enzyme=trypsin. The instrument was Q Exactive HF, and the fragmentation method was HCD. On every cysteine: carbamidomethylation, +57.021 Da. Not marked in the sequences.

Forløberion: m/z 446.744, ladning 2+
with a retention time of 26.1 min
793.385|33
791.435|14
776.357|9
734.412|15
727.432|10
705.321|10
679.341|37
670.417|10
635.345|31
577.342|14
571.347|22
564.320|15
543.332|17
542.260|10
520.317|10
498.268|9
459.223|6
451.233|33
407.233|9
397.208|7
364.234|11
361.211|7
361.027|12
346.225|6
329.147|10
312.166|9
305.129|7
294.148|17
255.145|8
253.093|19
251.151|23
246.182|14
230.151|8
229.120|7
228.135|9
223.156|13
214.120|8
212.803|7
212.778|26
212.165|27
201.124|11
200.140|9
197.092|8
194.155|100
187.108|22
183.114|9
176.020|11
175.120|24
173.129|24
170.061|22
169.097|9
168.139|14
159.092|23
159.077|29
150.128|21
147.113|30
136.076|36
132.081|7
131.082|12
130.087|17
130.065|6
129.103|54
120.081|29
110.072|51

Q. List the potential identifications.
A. TGVDLLM[Oxidation]K (prob. 0.99)

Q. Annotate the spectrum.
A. 147.113 y1; 294.148 y2; 407.233 y3; 520.317 y4; 635.345 y5; 734.412 y6; 791.435 y7; 159.077 b2; 129.103 y1-H2O; 130.087 y1-NH3; 571.347 y5-CH4SO; 670.417 y6-CH4SO; 727.432 y7-CH4SO; 131.082 a2; 230.151 a3

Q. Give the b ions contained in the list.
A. b2.

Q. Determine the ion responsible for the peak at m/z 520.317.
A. m/z 520.317 is y4: the last 4 residues (LLMK), charge 1+.